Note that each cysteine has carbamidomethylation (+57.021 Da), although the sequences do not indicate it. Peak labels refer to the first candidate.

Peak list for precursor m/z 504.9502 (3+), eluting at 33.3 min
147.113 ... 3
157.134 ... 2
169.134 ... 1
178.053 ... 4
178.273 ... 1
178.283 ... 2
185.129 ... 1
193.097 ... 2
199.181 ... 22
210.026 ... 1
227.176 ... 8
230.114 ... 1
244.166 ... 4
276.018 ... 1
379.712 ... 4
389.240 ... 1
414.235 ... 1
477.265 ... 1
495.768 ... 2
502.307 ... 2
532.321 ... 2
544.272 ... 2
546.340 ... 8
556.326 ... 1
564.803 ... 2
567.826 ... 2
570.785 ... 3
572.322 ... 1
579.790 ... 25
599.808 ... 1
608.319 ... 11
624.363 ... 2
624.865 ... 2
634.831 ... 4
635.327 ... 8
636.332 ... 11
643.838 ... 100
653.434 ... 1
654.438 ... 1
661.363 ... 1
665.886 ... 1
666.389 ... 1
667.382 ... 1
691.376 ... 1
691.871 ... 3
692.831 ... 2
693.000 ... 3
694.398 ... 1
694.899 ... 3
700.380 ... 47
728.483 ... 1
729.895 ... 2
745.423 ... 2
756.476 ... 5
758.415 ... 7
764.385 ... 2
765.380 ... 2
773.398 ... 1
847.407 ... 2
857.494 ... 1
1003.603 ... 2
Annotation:
m/z 147.113: y1
m/z 564.803: y8(2+)
m/z 608.319: y9(2+)
m/z 643.838: y10(2+)
m/z 700.380: y11(2+)
m/z 227.176: b2
m/z 599.808: y9-NH3(2+)
m/z 634.831: y10-H2O(2+)
m/z 635.327: y10-NH3(2+)
m/z 691.376: y11-H2O(2+)
m/z 691.871: y11-NH3(2+)
m/z 199.181: a2
m/z 157.134: internal-LA-CO
m/z 185.129: internal-LA
Proposed sequence: ILASFREMVYRK
Confidence in the match: confident, 99%
Molecular formula: C69H113N19O17S
Matched intensity: 61%
Bond coverage: 5 of 11
Measured neutral mass: 1511.829 Da
Order not fixed by the main ion series: F5-R11

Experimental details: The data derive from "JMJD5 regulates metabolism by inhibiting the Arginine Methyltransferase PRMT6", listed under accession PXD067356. The study's record names Homo sapiens and Mus musculus. The sample: genotype: JMJD5 catalytically dead mutant. Digestion: trypsin. Acquired on Orbitrap Fusion Lumos with HCD.